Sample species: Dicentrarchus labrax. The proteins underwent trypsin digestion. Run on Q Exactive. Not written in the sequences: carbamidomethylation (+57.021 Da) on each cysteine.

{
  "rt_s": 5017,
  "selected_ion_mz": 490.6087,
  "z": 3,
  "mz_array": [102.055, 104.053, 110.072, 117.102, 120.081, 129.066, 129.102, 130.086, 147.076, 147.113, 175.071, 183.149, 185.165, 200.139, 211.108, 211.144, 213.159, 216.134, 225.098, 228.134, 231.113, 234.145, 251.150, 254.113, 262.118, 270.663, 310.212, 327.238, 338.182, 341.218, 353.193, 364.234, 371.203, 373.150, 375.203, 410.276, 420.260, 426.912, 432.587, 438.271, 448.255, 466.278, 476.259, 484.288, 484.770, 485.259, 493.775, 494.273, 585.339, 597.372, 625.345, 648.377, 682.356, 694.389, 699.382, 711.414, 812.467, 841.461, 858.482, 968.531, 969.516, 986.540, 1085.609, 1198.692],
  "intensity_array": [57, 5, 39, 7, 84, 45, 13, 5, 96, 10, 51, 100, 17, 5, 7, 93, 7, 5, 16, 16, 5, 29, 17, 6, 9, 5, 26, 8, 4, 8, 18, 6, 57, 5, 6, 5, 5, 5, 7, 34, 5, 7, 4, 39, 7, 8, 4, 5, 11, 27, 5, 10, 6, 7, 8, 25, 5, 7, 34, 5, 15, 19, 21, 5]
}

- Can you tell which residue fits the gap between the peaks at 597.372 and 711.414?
  That is a gap of 114.042, so it matches asparagine (N) (residue mass 114.043).

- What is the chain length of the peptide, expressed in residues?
  It contains 13 residues.

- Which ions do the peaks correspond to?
  m/z 110.072: imm. H
m/z 120.081: imm. F
m/z 129.102: y1-H2O+
m/z 130.086: y1-NH3+
m/z 147.076: a2+
m/z 147.113: y1+
m/z 175.071: b2+
m/z 183.149: internal-PL-CO
m/z 185.165: internal-LV-CO
m/z 200.139: internal-VQ-CO
m/z 211.144: internal-PL
m/z 213.159: internal-LV
m/z 216.134: y2-H2O+
m/z 225.098: internal-HS
m/z 228.134: internal-VQ
m/z 234.145: y2+
m/z 251.150: internal-LH
m/z 254.113: b3-H2O+
m/z 262.118: internal-FN
m/z 310.212: internal-PLV
m/z 338.182: internal-LHS
m/z 341.218: internal-LVQ
m/z 353.193: y3-H2O+
m/z 364.234: internal-LLH
m/z 371.203: y3+
m/z 375.203: internal-VQF
m/z 432.587: y11+++
m/z 438.271: internal-PLVQ
m/z 466.278: y4-H2O+
m/z 484.288: y4+
m/z 484.770: y8-H2O++
m/z 485.259: y8-NH3++
m/z 493.775: y8++
m/z 494.273: y8++ 13C
m/z 585.339: internal-PLVQF
m/z 597.372: y5+
m/z 648.377: y11++
m/z 694.389: y6-NH3+
m/z 699.382: internal-PLVQFN
m/z 711.414: y6+
m/z 841.461: y7-NH3+
m/z 858.482: y7+
m/z 1085.609: y9+
m/z 1198.692: y10+

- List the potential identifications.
  SSPLVQFNLLHSK
Posterior probability: 0.99